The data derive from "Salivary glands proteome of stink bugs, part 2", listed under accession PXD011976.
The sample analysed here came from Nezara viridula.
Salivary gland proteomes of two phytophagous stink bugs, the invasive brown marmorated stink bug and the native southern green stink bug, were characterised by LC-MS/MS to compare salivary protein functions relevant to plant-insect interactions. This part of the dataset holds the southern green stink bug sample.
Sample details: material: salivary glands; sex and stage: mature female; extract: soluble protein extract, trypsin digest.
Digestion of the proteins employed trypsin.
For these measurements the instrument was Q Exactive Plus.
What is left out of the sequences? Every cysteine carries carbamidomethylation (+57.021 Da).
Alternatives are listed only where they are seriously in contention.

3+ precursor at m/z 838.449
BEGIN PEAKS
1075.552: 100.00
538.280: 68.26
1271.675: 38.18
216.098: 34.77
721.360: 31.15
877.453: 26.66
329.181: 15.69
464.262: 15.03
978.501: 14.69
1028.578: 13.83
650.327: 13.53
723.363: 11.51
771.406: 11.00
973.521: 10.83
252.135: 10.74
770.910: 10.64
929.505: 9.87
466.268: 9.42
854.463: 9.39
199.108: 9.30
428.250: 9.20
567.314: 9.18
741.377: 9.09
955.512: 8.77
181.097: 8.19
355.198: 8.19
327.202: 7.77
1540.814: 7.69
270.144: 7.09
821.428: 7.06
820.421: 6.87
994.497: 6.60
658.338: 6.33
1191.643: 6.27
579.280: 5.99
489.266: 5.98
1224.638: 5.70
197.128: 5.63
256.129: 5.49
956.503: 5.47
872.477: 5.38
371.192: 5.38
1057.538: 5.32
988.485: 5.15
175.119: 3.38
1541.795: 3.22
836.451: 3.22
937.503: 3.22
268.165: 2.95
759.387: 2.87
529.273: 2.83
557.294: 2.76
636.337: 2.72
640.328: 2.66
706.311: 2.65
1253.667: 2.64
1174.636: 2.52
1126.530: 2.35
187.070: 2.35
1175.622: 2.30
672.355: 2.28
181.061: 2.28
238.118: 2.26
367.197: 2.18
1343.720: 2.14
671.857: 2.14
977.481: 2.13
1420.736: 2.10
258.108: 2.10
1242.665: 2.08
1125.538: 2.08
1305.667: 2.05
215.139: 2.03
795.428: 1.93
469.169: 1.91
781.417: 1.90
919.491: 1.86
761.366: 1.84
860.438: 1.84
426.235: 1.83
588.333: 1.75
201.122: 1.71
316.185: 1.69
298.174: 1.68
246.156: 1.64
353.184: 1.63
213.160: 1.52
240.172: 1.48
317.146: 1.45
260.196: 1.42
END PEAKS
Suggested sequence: SQIVETTITPTAPVPTGVAADFAAR
Estimated probability: 99%
Lower-ranked matches: nothing close
Modifications: none; Molecular formula: C111H181N29O37; Calculated mass: 2512.3173 Da; Backbone bonds with an ion: 18 of 24; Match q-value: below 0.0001; Source protein: Uncharacterized protein (NEZAVI_LOCUS5994, A0A9P0MLB3); Position in protein: 283-307; Species: Nezara viridula
Marked peaks: 175.119 -> y1 | 181.097 -> int(TP-H2O) | 187.070 -> int(AD) | 197.128 -> int(PV) | 199.108 -> int(TP) | 213.160 -> int(IV) | 215.139 -> int(TI) | 216.098 -> b2 | 238.118 -> int(PTG-H2O) | 246.156 -> y2 | 252.135 -> int(PTA-H2O) | 256.129 -> int(PTG) | 258.108 -> int(AAD) | 268.165 -> int(APV) | 270.144 -> int(PTA) | 298.174 -> int(VPT) | 316.185 -> int(TTI) | 329.181 -> b3 | 355.198 -> int(VPTG) | 367.197 -> int(PTAP) | 371.192 -> int(TPTA) | 426.235 -> int(PTGVA) | 428.250 -> b4 | 464.262 -> y4 | 466.268 -> int(PTAPV) | 529.273 -> y11-H2O(2+) | 538.280 -> y11(2+) | 557.294 -> b5 | 636.337 -> y13(2+) | 640.328 -> b6-H2O | 650.327 -> y6 | 658.338 -> b6 | 671.857 -> y14(2+) | 672.355 -> y14(2+)+i | 721.360 -> y7 | 741.377 -> b7-H2O | 759.387 -> b7 | 770.910 -> y16(2+) | 771.406 -> y16(2+)+i | 821.428 -> y17(2+) | 854.463 -> b8-H2O | 872.477 -> b8 | 877.453 -> y9 | 919.491 -> y19-H2O(2+) | 955.512 -> b9-H2O | 956.503 -> b9-NH3 | 973.521 -> b9 | 978.501 -> y10 | 1057.538 -> y11-H2O | 1075.552 -> y11 | 1224.638 -> b12-H2O | 1242.665 -> b12 | 1253.667 -> y13-H2O | 1271.675 -> y13 | 1540.814 -> y16